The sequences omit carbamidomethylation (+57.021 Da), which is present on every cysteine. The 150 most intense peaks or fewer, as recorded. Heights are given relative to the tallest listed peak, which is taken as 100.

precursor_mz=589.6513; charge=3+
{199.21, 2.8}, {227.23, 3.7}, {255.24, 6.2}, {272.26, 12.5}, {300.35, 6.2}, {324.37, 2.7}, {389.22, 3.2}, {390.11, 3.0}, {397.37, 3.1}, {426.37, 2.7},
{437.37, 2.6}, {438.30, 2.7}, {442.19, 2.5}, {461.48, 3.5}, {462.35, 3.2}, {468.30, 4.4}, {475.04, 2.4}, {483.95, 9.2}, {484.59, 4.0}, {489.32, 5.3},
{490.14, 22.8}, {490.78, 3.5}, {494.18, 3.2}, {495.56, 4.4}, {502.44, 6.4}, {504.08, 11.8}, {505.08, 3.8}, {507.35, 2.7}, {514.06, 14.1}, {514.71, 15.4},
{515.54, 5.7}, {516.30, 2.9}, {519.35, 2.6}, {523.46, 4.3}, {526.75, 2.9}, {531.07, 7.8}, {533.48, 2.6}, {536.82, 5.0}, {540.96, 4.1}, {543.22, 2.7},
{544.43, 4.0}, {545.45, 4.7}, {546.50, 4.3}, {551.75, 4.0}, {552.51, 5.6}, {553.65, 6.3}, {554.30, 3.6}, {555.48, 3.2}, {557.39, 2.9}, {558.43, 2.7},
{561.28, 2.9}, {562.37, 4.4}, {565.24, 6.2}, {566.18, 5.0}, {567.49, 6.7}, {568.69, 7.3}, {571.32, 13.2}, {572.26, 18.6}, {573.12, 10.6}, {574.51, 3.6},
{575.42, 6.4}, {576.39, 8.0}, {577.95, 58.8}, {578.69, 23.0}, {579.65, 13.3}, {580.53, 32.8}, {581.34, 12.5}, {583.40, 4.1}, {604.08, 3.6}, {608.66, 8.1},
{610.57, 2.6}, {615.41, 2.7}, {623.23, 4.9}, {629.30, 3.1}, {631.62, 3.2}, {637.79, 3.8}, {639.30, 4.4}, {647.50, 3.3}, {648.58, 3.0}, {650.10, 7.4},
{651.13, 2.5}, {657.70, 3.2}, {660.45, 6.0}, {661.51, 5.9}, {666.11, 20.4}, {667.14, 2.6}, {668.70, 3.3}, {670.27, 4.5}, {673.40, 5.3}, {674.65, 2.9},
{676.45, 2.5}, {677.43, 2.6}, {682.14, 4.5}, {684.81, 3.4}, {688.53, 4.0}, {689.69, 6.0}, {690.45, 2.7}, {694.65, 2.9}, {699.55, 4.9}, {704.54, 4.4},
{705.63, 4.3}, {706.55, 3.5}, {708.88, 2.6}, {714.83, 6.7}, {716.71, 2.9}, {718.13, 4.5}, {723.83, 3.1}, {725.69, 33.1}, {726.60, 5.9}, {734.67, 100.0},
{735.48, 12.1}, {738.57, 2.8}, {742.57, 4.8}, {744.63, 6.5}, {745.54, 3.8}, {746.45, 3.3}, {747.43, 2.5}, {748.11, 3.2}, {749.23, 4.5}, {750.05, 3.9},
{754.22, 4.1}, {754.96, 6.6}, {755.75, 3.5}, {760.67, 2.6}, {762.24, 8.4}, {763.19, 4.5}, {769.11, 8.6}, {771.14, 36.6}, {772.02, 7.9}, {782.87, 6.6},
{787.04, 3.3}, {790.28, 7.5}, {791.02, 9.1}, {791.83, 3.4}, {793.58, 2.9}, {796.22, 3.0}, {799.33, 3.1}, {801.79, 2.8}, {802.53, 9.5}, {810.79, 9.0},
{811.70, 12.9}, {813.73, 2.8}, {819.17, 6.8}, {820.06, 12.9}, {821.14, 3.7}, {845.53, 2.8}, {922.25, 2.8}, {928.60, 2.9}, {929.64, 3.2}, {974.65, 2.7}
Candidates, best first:
* WIHDLQVIDKEKDK: 90%
PTMs: none
Intensity explained: 22%
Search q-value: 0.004
Precursor neutral mass: 1765.932 Da
Matched peaks:
734.67 y_12++
725.69 y_12-H2O++
490.14 y_12+++
666.11 y_11++
272.26 a_2
791.02 y_13++
810.79 b_13++
762.24 y_6
608.66 y_10++
763.19 y_6 iso1
974.65 y_8
519.35 y_4

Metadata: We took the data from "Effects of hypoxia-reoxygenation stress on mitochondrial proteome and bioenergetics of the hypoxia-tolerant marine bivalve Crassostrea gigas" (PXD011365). This sample is of Magallana gigas origin. Conditions of this sample: material: gill mitochondria; extract: phosphoprotein-enriched mitochondrial proteins. Peptides were produced with trypsin as the protease. Low-resolution MS/MS; allow 0.5 m/z on fragment masses.